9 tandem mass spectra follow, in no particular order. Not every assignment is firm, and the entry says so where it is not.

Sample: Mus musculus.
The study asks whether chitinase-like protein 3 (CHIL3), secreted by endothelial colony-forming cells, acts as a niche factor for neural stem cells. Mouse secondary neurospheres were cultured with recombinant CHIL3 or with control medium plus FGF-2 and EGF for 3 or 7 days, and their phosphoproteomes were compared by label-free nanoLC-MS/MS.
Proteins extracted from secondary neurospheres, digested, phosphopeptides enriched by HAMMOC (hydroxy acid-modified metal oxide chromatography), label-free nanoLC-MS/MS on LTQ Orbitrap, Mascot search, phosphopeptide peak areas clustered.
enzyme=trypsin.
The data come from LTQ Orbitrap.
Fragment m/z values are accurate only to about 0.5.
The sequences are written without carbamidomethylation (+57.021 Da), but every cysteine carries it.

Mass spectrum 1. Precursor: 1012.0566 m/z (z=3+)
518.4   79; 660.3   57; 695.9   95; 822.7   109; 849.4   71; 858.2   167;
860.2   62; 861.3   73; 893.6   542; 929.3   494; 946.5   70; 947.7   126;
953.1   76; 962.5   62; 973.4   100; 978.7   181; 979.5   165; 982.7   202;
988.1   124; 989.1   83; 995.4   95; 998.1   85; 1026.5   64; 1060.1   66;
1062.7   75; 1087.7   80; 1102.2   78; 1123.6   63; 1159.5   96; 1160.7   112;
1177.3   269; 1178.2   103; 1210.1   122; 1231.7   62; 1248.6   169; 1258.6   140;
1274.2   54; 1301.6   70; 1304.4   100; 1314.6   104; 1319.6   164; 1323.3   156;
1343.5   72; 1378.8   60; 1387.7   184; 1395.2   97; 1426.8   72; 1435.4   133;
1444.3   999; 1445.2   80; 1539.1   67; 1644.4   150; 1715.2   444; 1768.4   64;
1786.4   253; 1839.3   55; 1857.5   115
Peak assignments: b25^2 at 1444.3, b15^2 at 893.6, b16^2 at 929.3, b14 at 1715.2, y10 at 1177.3, b15 at 1786.4, y11 at 1248.6, b14^2 at 858.2, y12 at 1319.6, b23^2 at 1323.3, b13 at 1644.4, b22^2 at 1258.6, b25-H2O^2 at 1435.4, b9-H2O at 1210.1, b16 at 1857.5, b13^2 at 822.7, b23-H2O^2 at 1314.6, y10 isotope at 1178.2, y10-H2O at 1159.5, y13^2 at 695.9, b19^2 at 1087.7, y4 at 518.4, b10 at 1343.5, b14-H2O^2 at 849.4, y12-H2O at 1301.6, b15-H2O at 1768.4, y7 at 860.2, b24-H2O^2 at 1378.8, y12^2 at 660.3
Best hit: Y(ph)TFDFSEEEDDDAAAADDSNDLEELK
P(correct): 40%
Runners-up: YTFDFS(ph)EEEDDDAAAADDSNDLEELK, probability 35%; YT(ph)FDFSEEEDDDAAAADDSNDLEELK, probability 15%
Observed mass: 3033.148 Da

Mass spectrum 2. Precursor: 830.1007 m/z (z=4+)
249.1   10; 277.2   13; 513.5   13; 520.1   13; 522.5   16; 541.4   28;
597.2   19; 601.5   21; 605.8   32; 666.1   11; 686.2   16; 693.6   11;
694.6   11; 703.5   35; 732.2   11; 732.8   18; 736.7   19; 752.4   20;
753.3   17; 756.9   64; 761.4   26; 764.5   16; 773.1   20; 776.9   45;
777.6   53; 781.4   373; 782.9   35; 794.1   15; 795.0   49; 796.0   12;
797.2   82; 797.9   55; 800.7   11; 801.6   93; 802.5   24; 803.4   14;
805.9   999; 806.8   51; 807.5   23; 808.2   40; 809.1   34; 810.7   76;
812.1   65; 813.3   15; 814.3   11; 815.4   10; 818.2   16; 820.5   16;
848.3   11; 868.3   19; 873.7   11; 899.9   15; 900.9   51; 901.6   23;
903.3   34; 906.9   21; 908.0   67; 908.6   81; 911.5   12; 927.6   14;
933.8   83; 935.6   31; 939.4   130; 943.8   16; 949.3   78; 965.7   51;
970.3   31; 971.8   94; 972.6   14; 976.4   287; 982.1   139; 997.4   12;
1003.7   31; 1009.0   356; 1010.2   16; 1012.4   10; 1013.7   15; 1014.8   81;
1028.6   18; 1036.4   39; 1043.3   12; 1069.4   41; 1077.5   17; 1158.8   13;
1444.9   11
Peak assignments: p-H3PO4^4 at 805.9, y25-H3PO4^3 at 982.1, y24-H3PO4^3 at 939.4, y24^3 at 971.8, y23^3 at 933.8, y25^3 at 1014.8, y15^2 at 908.0, y13^2 at 795.0, b12-H3PO4^2 at 703.5, y15^3 at 605.8, y10^2 at 601.5, y19^3 at 773.1
Best hit: LYQDTRGS(ph)YGS(ph)DPEEEEYRQQLAAHSK
P(correct): 45%
Runners-up: LYQDT(ph)RGSYGS(ph)DPEEEEYRQQLAAHSK, probability 25%; LYQDTRGSY(ph)GS(ph)DPEEEEYRQQLAAHSK, probability 10%; LYQDTRGS(ph)Y(ph)GSDPEEEEYRQQLAAHSK, probability 5%; none of these, probability 15%
Observed mass: 3316.374 Da

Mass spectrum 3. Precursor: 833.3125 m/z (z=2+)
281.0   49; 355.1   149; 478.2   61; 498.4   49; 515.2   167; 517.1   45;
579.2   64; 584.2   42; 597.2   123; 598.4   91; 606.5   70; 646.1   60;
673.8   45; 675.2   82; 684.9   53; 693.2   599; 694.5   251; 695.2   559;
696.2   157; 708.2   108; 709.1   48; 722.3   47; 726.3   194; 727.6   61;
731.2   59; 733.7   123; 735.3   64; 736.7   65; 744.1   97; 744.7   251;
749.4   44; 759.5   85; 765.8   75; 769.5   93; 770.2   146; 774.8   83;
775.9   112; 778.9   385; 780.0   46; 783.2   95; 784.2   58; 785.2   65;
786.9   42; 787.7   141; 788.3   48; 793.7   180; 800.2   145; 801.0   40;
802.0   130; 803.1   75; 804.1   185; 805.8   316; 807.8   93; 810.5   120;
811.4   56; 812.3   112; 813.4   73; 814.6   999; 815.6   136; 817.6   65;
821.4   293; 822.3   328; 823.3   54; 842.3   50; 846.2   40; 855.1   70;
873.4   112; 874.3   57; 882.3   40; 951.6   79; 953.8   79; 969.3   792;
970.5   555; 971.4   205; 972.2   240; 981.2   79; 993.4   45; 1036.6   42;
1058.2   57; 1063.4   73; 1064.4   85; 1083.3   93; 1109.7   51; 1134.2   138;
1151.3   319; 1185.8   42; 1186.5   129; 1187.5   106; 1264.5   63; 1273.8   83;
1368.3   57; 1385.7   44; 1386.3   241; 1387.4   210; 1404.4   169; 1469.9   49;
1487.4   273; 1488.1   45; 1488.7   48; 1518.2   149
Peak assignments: y9 at 1151.3, b12-H2O at 1386.3, b12 at 1404.4, b5 at 515.2, y9-NH3 at 1134.2, y6 at 802.0, y8 at 1064.4, y6 isotope at 803.1, y6-NH3 at 785.2, y10 at 1264.5, b7-H2O at 731.2, b5-NH3 at 498.4, b7 at 749.4, b6-H2O at 584.2, b8-H2O at 846.2
Best hit: NSSLLSFDS(ph)EDENE
P(correct): 60%
Runners-up: NSSLLS(ph)FDSEDENE, probability 30%
Observed mass: 1664.610 Da

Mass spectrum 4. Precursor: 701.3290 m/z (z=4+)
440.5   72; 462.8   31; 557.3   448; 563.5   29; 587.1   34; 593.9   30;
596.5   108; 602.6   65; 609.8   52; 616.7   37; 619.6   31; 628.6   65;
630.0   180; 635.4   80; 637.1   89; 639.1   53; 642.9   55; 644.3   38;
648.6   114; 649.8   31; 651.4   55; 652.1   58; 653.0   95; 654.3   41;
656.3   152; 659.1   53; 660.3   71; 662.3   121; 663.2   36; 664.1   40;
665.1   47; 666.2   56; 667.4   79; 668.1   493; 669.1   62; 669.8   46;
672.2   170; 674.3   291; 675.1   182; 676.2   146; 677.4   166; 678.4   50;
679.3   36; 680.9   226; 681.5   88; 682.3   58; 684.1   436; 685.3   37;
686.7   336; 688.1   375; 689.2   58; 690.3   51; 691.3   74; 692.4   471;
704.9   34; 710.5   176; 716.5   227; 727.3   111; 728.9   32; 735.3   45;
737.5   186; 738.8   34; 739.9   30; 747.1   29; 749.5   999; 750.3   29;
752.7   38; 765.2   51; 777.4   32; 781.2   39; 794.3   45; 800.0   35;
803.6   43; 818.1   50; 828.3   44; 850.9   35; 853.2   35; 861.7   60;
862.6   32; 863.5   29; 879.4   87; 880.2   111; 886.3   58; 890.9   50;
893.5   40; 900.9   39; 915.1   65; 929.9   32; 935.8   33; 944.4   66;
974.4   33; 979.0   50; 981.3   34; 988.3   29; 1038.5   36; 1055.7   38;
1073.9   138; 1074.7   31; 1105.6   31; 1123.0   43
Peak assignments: b19^3 at 749.5, y5 at 557.3, b12-H3PO4^2 or b18^3 at 716.5, b15^3 at 630.0, y7-NH3 or b18-H2O^3 at 710.5, y6 at 656.3, b18^2 at 1073.9, y7 at 727.3, b14^3 at 596.5, y8 at 828.3, b20-H3PO4^2 at 1123.0
Best hit: KHIKEEPLS(ph)EEEPCTSTAVPSPEK
P(correct): 80%
Runners-up: KHIKEEPLSEEEPCT(ph)STAVPSPEK, probability 10%; KHIKEEPLSEEEPCTS(ph)TAVPSPEK, probability 5%
Observed mass: 2801.287 Da

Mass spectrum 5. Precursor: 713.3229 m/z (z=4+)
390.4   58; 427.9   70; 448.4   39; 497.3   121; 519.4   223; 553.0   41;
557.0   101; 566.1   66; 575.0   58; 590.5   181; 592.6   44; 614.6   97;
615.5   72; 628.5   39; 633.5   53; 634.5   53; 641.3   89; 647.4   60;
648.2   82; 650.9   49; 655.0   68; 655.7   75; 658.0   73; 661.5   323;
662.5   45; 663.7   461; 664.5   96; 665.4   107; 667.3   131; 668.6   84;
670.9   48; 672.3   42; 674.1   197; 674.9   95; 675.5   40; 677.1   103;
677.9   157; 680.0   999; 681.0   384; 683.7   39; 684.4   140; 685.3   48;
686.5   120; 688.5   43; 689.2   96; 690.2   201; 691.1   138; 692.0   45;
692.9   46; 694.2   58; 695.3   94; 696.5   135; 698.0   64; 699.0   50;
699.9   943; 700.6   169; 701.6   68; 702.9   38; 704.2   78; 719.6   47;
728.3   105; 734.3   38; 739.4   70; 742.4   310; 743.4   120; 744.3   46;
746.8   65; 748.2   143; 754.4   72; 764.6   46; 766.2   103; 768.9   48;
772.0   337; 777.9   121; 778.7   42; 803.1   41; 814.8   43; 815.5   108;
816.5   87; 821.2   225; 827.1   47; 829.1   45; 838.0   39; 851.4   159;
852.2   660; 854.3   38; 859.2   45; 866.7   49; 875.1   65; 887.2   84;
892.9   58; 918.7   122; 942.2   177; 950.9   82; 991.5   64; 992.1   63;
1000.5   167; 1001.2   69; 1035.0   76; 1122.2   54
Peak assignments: y13^2 or y18^3 at 680.0, b14^2 at 852.2, b18-H3PO4^3 at 663.7, y4 at 519.4, y5 at 590.5, b16-H2O^2 at 942.2, b17^2 at 1000.5, y8 at 851.4, b11^2 or b18^3 at 696.5, b6-H2O or b17^3 at 667.3, p-H3PO4^4 at 689.2, b16^2 at 950.9, b12-H3PO4^2 at 698.0, y3 at 390.4, b14-H3PO4^2 at 803.1
Best hit: LREQGTES(ph)RS(ph)STPLPTVSSSAENTR
P(correct): 30%
Runners-up: LREQGTES(ph)RSS(ph)TPLPTVSSSAENTR, probability 20%; LREQGTESRS(ph)S(ph)TPLPTVSSSAENTR, probability 15%; LREQGTES(ph)RSST(ph)PLPTVSSSAENTR, probability 5%; none of these, probability 30%
Observed mass: 2849.262 Da

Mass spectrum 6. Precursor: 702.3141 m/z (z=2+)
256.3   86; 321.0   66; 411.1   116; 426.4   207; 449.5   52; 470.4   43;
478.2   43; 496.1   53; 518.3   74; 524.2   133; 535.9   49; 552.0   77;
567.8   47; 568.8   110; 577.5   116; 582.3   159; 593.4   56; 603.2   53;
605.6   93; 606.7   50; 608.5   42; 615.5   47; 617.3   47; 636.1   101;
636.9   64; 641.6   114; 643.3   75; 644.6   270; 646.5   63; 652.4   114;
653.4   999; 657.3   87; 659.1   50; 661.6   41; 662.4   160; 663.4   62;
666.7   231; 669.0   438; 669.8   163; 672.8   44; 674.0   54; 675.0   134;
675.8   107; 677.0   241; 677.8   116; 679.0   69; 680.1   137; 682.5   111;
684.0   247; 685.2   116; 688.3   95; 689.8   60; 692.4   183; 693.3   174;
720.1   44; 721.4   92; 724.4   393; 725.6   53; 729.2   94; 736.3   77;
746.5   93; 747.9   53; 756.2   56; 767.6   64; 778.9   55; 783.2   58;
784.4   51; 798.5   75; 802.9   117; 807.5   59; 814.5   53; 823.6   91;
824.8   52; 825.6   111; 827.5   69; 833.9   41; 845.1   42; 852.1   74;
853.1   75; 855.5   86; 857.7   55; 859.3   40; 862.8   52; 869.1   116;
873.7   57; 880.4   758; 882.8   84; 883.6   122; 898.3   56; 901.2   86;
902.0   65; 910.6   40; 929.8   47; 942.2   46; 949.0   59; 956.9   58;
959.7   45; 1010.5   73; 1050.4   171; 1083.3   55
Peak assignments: p-H3PO4^2 at 653.4, y8 at 880.4, y6 at 724.4, b5-H3PO4 at 426.4, y10 at 1050.4, b7-H2O at 662.4, b7-H3PO4 at 582.3, b7 at 680.1, b5 at 524.2, y5 at 577.5, b4 at 411.1, b8-H3PO4 at 729.2, y7 at 823.6, y3 at 321.0, b7-H2O isotope at 663.4, b10 at 1083.3, a5 at 496.1
Best hit: S(ph)GEGLGVFQQSSK
P(correct): 99%
Runners-up: n/a
Precursor error: +0.5 ppm; Bonds covered: 7 of 12; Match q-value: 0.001; Observed mass: 1402.614 Da

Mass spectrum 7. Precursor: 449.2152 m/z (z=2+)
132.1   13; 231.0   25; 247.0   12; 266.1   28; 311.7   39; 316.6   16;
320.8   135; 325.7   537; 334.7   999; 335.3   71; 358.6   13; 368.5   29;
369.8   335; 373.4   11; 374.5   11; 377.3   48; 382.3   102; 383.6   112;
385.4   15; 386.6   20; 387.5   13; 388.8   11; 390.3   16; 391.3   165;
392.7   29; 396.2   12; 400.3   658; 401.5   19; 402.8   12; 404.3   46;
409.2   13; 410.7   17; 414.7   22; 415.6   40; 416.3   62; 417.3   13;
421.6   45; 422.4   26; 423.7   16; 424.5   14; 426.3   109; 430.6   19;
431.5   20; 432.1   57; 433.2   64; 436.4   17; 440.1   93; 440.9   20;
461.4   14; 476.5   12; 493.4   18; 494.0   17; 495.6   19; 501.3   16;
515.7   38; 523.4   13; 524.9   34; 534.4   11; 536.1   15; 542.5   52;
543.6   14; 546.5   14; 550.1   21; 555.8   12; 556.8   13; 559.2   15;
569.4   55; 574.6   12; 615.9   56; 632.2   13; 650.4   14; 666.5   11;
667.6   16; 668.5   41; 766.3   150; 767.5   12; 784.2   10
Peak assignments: b6-H3PO4^2 at 334.7, p-H3PO4^2 at 400.3, b6 at 766.3, b6^2 at 383.6, p-H2O^2 at 440.1, b3-H3PO4 at 335.3, b3 at 433.2, b5-H3PO4 at 569.4, b6-H3PO4 at 668.5, b2 at 266.1, y2 at 231.0
Best hit: HKS(ph)SFVI
P(correct): 80%
Runners-up: HKSS(ph)FVI, probability 15%
Observed mass: 896.416 Da

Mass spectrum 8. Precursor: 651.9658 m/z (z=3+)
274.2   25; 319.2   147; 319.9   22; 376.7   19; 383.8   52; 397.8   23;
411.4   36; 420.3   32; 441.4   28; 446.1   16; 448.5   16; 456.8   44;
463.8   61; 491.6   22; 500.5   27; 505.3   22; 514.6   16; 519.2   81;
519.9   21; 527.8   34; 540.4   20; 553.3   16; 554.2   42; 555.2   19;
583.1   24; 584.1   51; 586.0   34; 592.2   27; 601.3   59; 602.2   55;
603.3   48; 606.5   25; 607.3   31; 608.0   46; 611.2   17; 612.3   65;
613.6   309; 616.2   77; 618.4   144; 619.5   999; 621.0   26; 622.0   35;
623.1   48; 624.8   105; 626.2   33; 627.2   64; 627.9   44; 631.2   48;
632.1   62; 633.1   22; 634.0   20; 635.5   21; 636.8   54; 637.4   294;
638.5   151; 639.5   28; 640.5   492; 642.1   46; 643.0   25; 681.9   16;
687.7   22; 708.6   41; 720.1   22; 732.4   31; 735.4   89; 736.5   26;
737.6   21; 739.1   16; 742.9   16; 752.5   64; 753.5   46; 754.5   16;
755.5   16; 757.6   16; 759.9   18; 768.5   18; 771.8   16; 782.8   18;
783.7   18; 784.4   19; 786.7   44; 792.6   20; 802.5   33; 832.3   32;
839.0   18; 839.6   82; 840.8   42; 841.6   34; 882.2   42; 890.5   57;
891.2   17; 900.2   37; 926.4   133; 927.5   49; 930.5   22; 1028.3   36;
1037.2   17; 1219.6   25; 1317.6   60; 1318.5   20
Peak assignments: p-H3PO4^3 at 619.5, y5 at 637.4, y5 isotope at 638.5, y5^2 at 319.2, y8 at 926.4, b6-H2O or y6-NH3 at 735.4, y7 at 839.6, y9-H2O^2 or y9-NH3^2 at 519.2, y6 at 752.5, y8^2 at 463.8, b11 at 1317.6, y10^2 at 601.3, y8 isotope at 927.5, y3 at 411.4, b7-H3PO4 at 802.5, y2 at 274.2, b11-H3PO4 at 1219.6, b8-H3PO4 at 930.5, y4 at 540.4, b11 isotope at 1318.5
Best hit: RQSS(ph)LTFQSSDPEHVR
P(correct): 80%
Runners-up: RQS(ph)SLTFQSSDPEHVR, probability 15%
Observed mass: 1952.876 Da

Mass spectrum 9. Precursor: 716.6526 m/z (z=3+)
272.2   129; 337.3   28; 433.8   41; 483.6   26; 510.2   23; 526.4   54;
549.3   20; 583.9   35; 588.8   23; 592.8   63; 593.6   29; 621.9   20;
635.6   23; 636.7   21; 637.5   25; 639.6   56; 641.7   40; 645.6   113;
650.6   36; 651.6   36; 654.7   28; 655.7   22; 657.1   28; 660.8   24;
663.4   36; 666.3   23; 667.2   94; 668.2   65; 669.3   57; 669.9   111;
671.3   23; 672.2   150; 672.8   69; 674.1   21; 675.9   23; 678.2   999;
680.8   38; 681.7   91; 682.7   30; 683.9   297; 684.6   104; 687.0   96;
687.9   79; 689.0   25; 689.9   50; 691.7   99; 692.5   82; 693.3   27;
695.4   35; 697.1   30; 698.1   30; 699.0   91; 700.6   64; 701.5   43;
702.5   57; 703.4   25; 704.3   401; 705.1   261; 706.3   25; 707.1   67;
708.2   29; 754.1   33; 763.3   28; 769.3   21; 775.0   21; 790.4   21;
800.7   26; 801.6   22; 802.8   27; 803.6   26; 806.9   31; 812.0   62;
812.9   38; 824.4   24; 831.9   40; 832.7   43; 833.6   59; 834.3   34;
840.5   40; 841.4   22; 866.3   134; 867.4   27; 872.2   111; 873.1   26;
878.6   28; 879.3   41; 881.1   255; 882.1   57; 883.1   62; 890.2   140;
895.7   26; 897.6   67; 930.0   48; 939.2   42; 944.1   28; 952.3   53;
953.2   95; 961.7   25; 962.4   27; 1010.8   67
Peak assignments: b16-H3PO4^2 at 890.2, y7 at 866.3, y2 at 272.2, y8 or y16-H2O^2 at 953.2, b7 at 840.5, y7 isotope at 867.4, y6-H3PO4 at 671.3, b7 isotope at 841.4, y6 at 769.3
Best hit: KPEKPLFSS(ph)TSPQDSS(ph)PR
P(correct): 35%
Runners-up: KPEKPLFS(ph)STSPQDSS(ph)PR, probability 35%; KPEKPLFSSTS(ph)PQDSS(ph)PR, probability 10%; KPEKPLFSST(ph)SPQDSS(ph)PR, probability 5%
Observed mass: 2146.936 Da